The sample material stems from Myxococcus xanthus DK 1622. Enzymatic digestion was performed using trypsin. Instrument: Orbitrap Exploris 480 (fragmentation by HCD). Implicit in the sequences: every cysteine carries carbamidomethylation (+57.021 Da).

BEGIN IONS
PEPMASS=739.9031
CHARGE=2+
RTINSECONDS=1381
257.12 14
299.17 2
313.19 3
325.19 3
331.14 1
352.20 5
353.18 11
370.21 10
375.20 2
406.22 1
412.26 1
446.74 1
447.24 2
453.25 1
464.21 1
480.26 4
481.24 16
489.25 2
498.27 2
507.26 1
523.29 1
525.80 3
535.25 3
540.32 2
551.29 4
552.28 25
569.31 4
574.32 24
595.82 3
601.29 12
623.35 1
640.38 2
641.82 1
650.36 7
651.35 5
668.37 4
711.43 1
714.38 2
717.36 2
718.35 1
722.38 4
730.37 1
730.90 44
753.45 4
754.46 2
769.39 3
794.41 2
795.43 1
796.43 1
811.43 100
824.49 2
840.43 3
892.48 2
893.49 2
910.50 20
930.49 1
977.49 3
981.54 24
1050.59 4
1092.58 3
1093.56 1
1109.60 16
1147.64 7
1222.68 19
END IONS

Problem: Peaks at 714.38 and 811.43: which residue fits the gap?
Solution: Peak-to-peak difference 97.05; matches proline (P), residue mass 97.05.

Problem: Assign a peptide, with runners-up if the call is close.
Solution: QQLQAVPLPEEAR
Estimated confidence: 0.99

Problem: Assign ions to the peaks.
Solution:
- 257.12: b2
- 299.17: QAV internal
- 313.19: LQA internal
- 352.20: b3-H2O
- 353.18: b3-NH3
- 370.21: b3
- 375.20: y3
- 406.22: y7^2+
- 412.26: LQAV internal
- 446.74: y8-H2O^2+
- 447.24: y8-NH3^2+
- 480.26: b4-H2O
- 481.24: b4-NH3
- 498.27: b4
- 551.29: b5-H2O
- 552.28: b5-NH3
- 569.31: b5
- 601.29: y5
- 640.38: a6
- 650.36: b6-H2O
- 651.35: b6-NH3
- 668.37: b6
- 714.38: y6
- 730.90: p-H2O^2+
- 794.41: y7-NH3
- 811.43: y7
- 910.50: y8
- 981.54: y9
- 1092.58: y10-NH3
- 1109.60: y10
- 1222.68: y11

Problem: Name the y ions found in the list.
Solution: y3, y5, y6, y7, y8, y9, y10 and y11.

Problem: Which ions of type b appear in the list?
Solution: b2, b3, b4, b5 and b6.

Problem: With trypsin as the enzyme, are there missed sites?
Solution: No site was missed.